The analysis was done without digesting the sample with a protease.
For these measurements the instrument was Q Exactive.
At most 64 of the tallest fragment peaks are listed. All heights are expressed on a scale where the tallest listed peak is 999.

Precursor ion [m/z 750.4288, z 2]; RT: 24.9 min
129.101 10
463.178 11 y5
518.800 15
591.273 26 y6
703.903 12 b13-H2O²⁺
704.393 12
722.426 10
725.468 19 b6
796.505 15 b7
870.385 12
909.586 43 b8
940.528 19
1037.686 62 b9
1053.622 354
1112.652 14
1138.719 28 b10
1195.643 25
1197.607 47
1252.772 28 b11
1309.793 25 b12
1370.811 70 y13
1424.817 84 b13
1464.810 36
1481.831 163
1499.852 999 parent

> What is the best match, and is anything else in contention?
EVRKLVALKTNGDG
Reliability: very strong, 99%

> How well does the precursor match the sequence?
-2.5 ppm, based on a calculated m/z of 750.4306.

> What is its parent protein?
Tumor necrosis factor alpha-induced protein 3 (TNFAIP3, P21580), residues 88 to 101.

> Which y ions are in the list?
y5, y6 and y13.